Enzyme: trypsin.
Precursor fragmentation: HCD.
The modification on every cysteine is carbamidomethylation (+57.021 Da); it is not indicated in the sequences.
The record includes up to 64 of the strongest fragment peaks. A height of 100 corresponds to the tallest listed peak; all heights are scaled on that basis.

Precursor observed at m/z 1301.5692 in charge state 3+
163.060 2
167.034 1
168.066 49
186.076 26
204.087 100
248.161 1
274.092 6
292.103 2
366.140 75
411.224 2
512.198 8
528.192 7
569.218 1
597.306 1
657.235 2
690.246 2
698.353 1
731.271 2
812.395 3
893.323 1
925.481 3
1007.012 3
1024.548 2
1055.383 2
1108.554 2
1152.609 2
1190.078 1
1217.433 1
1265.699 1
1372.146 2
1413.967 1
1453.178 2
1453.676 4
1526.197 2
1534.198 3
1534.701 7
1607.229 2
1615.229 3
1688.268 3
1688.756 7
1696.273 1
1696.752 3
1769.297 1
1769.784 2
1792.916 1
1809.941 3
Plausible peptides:
1. LNDTTLQVLNTWYTK with an N-glycan of about 2093 Da, composition not settled (prob. 0.90)
Neutral mass: 3901.686 Da
Peak labels: HexNAc oxonium 204.087; HexHexNAc oxonium 366.140; HexNAc-2H2O oxonium 168.066; HexNAc-H2O oxonium 186.076; HexHexNAcFuc oxonium 512.198; Hex2HexNAc oxonium 528.192; Y0 1809.941; y7 925.481; Y1++ 1007.012; y6 812.395; Y2++ 1108.554; y9 1152.609; y8 1024.548; y3 411.224; y4 597.306; y2 248.161; y5 698.353; y10 1265.699